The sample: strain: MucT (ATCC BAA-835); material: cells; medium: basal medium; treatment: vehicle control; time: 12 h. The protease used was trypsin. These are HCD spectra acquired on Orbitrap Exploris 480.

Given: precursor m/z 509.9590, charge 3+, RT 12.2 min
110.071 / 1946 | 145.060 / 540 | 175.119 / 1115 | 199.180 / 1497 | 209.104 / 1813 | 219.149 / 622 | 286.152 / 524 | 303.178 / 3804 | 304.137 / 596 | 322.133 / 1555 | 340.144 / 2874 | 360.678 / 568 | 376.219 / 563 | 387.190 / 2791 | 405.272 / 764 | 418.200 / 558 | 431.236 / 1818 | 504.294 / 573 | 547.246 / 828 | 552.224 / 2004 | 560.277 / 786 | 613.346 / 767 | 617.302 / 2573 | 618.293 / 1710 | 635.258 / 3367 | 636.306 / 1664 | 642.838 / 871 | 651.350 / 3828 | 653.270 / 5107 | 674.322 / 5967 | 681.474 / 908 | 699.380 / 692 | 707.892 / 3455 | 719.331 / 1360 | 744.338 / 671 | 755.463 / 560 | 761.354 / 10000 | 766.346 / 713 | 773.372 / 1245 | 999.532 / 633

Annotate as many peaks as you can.
651.350 y11++, 303.178 y2+, 707.892 y12++, 199.180 a2+, 719.331 y6+, 175.119 y1+, 681.474 b6+, 642.838 y11-NH3++, 547.246 y4+, 613.346 b11++, 405.272 b7++, 699.380 y12-NH3++, 418.200 y3+, 286.152 y2-NH3+

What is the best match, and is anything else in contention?
LLGRIKQTAEDQR
Assignment confidence: firm, 99%
Close rivals: none